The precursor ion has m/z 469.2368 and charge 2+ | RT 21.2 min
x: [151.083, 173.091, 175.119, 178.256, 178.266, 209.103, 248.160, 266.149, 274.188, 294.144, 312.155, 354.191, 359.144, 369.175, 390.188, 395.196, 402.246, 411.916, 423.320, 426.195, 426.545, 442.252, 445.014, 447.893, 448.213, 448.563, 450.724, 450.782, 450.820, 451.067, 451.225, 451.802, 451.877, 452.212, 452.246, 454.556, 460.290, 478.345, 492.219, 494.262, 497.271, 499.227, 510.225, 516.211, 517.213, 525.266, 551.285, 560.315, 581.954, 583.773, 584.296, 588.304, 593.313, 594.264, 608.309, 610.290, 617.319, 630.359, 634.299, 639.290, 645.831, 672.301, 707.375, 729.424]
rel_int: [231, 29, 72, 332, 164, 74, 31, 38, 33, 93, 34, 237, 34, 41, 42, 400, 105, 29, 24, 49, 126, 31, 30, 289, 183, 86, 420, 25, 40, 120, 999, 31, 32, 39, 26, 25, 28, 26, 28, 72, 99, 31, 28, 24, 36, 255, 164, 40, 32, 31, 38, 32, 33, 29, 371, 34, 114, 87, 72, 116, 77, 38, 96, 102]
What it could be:
* ETVGGVM[+15.9949]TK | 0.99
Formula: C38H68N10O15S
Monoisotopic mass: 936.4586 Da
Precursor error: +0.4 ppm
Intensity explained: 27%
Backbone bonds with an ion: 6 of 8
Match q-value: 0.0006
Species: Homo sapiens
Observed mass: 936.459 Da
Residues the ladder does not order: E1-T2, T8-K9
Fragment ions: y(3)+ = 395.196; y(6)+ = 608.309; b(6)-H2O+ = 525.266; y(7)++ = 354.191; y(5)+ = 551.285; y(7)+ = 707.375; y(4)+ = 494.262; b(5)-H2O+ = 426.195; b(4)-H2O+ = 369.175; b(7)-H2O+ = 672.301; b(3)-H2O+ = 312.155; y(2)+ = 248.160

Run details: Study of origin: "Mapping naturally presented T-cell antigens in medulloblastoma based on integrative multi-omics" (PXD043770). Source organism: Homo sapiens. Experimental condition: material: brain tumor tissue; clinical group: medulloblastoma; extract: HLA class I immunoprecipitation (W6/32). The experiment did not involve protease digestion of the sample. The spectra come from Orbitrap Fusion Lumos, and fragmentation was by CID.